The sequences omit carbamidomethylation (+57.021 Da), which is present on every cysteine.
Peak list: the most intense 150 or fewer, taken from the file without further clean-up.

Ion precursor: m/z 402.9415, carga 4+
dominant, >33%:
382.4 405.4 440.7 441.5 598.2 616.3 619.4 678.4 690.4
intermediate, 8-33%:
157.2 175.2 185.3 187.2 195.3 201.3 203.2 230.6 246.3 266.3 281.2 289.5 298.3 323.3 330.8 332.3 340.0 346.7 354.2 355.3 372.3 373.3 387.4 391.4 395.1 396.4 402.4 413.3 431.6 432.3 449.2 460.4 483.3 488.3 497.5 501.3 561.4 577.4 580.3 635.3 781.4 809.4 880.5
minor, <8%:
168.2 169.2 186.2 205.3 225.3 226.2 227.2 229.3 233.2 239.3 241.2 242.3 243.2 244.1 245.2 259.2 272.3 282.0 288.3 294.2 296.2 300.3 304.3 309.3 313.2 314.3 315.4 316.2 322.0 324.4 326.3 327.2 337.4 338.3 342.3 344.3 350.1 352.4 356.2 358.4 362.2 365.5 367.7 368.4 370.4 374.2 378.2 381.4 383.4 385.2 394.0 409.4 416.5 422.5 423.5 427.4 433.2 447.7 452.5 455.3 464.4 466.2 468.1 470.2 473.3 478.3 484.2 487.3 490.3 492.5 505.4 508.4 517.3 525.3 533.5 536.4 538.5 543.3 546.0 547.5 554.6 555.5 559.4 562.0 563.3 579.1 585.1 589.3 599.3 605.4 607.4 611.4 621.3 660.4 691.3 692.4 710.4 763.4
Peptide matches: {"QGGEEDIAMTHGHKV": "99%"}
Modified residues: none; Precursor error: +0.4 ppm; Explained intensity: 33%; Backbone bonds with an ion: 8 of 14; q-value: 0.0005; Precursor neutral mass: 1607.737 Da; Residues the ladder does not order: Q1-E4, H11-H13, K14-V15
Assigned peaks: {"246.3": "y2+", "340.0": "y6++", "354.2": "b4-H2O+", "372.3": "b4+", "405.4": "y7++", "440.7": "y8++", "483.3": "b5-H2O+", "497.5": "y9++", "501.3": "b5+", "577.4": "y5+", "598.2": "b6-H2O+", "616.3": "b6+", "619.4": "y11++", "678.4": "y6+", "809.4": "y7+", "880.5": "y8+"}

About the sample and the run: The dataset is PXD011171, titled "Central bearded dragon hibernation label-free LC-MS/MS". This one is from Pogona vitticeps. Protein cleavage by trypsin. Instrument | Orbitrap Fusion Lumos. Fragment m/z values are accurate only to about 0.5.